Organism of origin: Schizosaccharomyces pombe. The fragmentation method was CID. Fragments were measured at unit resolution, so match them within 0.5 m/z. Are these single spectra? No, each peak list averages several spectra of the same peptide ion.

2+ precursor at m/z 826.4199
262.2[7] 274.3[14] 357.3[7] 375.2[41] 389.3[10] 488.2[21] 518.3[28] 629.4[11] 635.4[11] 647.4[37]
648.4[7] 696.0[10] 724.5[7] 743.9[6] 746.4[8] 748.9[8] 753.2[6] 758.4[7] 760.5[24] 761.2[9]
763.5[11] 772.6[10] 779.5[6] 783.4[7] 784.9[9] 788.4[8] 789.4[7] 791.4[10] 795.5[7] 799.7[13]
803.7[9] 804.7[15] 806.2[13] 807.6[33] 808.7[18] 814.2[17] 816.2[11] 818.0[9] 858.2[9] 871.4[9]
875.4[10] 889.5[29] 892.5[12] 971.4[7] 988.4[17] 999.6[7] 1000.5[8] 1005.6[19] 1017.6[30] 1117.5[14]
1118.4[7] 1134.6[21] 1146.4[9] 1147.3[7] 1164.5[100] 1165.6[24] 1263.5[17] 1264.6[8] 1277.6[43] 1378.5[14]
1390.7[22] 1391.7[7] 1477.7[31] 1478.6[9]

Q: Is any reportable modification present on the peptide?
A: No, there is none to report.

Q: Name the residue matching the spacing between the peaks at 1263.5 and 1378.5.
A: Taking the difference yields 115.0, in agreement with aspartate (D), residue mass 115.0.

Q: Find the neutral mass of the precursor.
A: By the relation M = (m/z − 1.00728) × 2, M is 1650.825 Da.

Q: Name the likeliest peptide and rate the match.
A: NFLIFQELEEDVR
How sure: firm

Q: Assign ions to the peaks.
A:
262.2	b2
274.3	y2
357.3	b3-H2O
375.2	b3
389.3	y3
488.2	b4
518.3	y4
635.4	b5
647.4	y5
648.4	y5 isotope
696.0	y11++
746.4	b6-NH3
760.5	y6
763.5	b6
871.4	y7-H2O
875.4	b7-NH3
889.5	y7
892.5	b7
988.4	b8-NH3
999.6	y8-H2O
1000.5	y8-NH3
1005.6	b8
1017.6	y8
1117.5	b9-NH3
1118.4	b9-NH3 isotope
1134.6	b9
1164.5	y9
1165.6	y9 isotope
1263.5	b10
1264.6	b10 isotope
1277.6	y10
1378.5	b11
1390.7	y11
1391.7	y11 isotope
1477.7	b12
1478.6	b12 isotope

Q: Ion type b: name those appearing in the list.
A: b2, b3, b4, b5, b6, b7, b8, b9, b10, b11 and b12.

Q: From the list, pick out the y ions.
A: y2, y3, y4, y5, y6, y7, y8, y9, y10 and y11.